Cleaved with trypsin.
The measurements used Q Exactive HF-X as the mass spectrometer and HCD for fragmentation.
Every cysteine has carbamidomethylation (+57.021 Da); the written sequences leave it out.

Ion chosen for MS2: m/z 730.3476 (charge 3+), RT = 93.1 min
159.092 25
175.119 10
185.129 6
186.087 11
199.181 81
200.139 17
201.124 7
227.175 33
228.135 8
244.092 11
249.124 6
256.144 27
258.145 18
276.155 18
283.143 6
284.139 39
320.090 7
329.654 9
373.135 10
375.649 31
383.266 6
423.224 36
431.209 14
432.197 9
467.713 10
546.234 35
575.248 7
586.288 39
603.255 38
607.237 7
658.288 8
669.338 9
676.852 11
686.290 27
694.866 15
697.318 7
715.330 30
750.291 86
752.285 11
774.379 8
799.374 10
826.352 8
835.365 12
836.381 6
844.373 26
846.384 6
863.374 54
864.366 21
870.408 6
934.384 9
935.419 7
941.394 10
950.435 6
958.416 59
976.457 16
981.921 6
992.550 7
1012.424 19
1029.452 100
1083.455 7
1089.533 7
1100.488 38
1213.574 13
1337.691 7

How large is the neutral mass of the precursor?
2188.021 Da, where the mass equals 3 times (m/z − 1.00728).

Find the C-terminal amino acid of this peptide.
K (lysine).

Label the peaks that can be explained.
276.155 [y2+]; 423.224 [y3+]; 586.288 [y4+]; 715.330 [y5+]; 844.373 [y6+]; 958.416 [y7+]; 1029.452 [y8+]; 1100.488 [y9+]; 1213.574 [y10+]; 227.175 [b2+]; 976.457 [b8+]; 258.145 [y2-H2O+]; 697.318 [y5-H2O+]; 941.394 [y7-NH3+]; 1012.424 [y8-NH3+]; 1083.455 [y9-NH3+]; 199.181 [a2+]; 185.129 [internal LA]; 186.087 [internal AN]; 244.092 [internal NE]; 256.144 [internal PW-CO]; 284.139 [internal PW]; 320.090 [internal DGM(ox)]; 373.135 [internal NEE]; 431.209 [internal PWF]; 546.234 [internal PWFD]; 603.255 [internal PWFDG]; 750.291 [internal PWFDGM(ox)]; 159.092 [imm. W]

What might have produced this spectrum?
LLPWFDGM(ox)LAANEEYFEK [very strong]

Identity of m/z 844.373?
m/z: 844.373 | Ion: y6+ | Description: the last 6 residues (EEYFEK), charge 1+

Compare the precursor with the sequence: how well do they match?
Expected m/z 730.3468; deviation +1.0 ppm.

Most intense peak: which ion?
The peak at m/z 1029.452 is y8+: the last 8 residues (ANEEYFEK), charge 1+.

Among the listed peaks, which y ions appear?
y2, y3, y4, y5, y6, y7, y8, y9 and y10.